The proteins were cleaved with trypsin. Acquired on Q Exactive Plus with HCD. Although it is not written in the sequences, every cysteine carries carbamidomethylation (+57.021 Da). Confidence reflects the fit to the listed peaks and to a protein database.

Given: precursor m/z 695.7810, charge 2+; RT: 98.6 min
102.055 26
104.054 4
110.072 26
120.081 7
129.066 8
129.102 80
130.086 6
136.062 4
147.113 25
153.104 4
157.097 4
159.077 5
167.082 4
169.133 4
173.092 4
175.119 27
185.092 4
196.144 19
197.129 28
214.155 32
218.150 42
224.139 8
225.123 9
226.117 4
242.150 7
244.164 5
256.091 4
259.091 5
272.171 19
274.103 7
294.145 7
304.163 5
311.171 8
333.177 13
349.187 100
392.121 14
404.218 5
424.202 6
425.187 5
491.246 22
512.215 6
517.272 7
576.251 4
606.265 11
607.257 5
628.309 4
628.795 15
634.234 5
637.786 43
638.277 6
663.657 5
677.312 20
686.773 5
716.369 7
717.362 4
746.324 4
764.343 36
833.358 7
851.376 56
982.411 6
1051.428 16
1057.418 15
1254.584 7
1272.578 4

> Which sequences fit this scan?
{"QLS[+79.9663]MSSADSADAK": 0.99}

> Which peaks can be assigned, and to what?
147.113 -> y1; 218.150 -> y2; 333.177 -> y3; 404.218 -> y4; 491.246 -> y5; 677.312 -> y7; 764.343 -> y8; 851.376 -> y9; 982.411 -> y10; 242.150 -> b2; 129.102 -> y1-H2O; 130.086 -> y1-NH3; 833.358 -> y9-H2O; 1051.428 -> y11-H3PO4; 224.139 -> b2-H2O; 225.123 -> b2-NH3; 311.171 -> b3-H3PO4; 392.121 -> b3-NH3; 214.155 -> a2; 686.773 -> precursor-H2O++; 256.091 -> int(SAD-H2O); 274.103 -> int(SAD); 104.054 -> immonium M

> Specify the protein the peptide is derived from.
Protein PRRC2B (PRRC2B, Q5JSZ5), residues 414 to 426.